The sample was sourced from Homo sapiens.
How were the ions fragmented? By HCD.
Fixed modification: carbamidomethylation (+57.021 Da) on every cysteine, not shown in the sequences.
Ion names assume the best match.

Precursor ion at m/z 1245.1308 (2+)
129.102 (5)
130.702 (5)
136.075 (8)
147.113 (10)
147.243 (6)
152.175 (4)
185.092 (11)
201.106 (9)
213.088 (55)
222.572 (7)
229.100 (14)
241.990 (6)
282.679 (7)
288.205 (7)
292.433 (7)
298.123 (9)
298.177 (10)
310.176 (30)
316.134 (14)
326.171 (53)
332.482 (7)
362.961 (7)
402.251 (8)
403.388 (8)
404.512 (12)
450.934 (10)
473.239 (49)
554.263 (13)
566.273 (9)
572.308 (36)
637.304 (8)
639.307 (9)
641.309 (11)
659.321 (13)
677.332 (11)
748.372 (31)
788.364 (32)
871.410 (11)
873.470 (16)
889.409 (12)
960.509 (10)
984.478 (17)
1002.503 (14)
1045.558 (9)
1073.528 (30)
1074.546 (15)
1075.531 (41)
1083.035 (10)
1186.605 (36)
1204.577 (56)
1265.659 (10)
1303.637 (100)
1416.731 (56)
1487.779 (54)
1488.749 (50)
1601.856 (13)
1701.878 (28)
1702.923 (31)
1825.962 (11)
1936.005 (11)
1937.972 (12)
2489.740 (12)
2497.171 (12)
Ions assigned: y1 147.113 | y2 310.176 | y3 473.239 | y4 572.308 | y7 873.470 | y9 1075.531 | y10 1204.577 | y11 1303.637 | y12 1416.731 | y13 1487.779 | y15 1701.878 | y17 1936.005 | b2 213.088 | b3 326.171 | b5 554.263 | b6 641.309 | b7 788.364 | b8 889.409 | b9 1002.503 | b10 1073.528 | b11 1186.605 | y1-H2O 129.102 | b8-H2O 871.410 | b9-H2O 984.478 | a2 185.092 | a3 298.177 | int. PM-CO 201.106 | int. PM 229.100 | int. PMS-H2O 298.123 | int. PMS 316.134 | int. PMSFTL 677.332 | Imm-Y 136.075
Likeliest peptide: PDLPMSFTLAIVESDSTIVYYK
Conf.: firm, 99%
Modified residues: none
Chemical formula: C115H177N23O36S
Monoisotopic mass: 2488.2447 Da
Error: +0.9 ppm
Cleavages seen: 16 of 21
Species: Homo sapiens
Neutral mass: 2488.247 Da